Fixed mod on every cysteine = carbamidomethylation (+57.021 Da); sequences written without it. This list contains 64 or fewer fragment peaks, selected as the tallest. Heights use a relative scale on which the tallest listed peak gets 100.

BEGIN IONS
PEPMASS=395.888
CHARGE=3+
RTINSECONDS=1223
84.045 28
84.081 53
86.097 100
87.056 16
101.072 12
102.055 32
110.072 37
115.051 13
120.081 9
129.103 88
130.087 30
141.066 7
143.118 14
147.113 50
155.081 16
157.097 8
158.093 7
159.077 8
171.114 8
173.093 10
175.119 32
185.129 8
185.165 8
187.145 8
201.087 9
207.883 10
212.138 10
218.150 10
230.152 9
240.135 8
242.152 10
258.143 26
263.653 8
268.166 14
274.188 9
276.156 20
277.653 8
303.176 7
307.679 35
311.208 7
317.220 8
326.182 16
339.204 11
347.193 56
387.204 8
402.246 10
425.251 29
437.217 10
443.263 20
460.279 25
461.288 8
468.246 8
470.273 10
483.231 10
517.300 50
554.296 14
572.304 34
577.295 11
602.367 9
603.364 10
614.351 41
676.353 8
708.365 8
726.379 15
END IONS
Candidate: GGTKVEPGLAEK, probability 99%
Modifications: none | Chemical formula: C51H88N14O18 | Calculated monoisotopic mass: 1184.6401 Da | Bonds covered: 8 of 11 | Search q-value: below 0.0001 | Neutral mass: 1184.642 Da | Residues whose order the peaks leave open: T3-V5
Marked peaks: 86.097 (immonium L/I), 129.103 (y1-H2O), 347.193 (y3), 84.081 (immonium K-NH3), 147.113 (y1), 517.300 (y5), 614.351 (y6), 307.679 (y6 2+), 572.304 (b6), 102.055 (immonium E), 130.087 (y1-NH3), 425.251 (b5-H2O), 84.045 (immonium E-H2O), 258.143 (y2-H2O), 460.279 (y4), 443.263 (b5), 276.156 (y2), 155.081 (int(PG)), 326.182 (b4-H2O), 87.056 (a2), 726.379 (b8), 554.296 (b6-H2O), 268.166 (int(PGL)), 143.118 (int(GL-CO)), 115.051 (b2), 339.204 (int(PGLA)), 242.152 (int(GLA)), 212.138 (int(TK-H2O)), 173.093 (int(AE-CO)), 230.152 (int(TK)), 201.087 (int(AE)), 159.077 (int(GT)), 171.114 (int(GL)), 185.129 (int(LA)), 468.246 (int(PGLAE)), 277.653 (b6-H2O 2+), 708.365 (b8-H2O), 141.066 (int(GT-H2O))

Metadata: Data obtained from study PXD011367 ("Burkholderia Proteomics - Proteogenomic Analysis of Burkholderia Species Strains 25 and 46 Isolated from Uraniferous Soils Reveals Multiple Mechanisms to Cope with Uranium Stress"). Sample origin: Burkholderia sp. H5.7(2011). Experimental condition: strain: SRS-46; genome: SAMN08567954; material: cells; treatment: untreated (no uranium); dose: 0 µM uranium; time: 1 day; medium: 4 M medium with 0.04% yeast extract. Protease for the digest: trypsin. Source instrument: Q Exactive.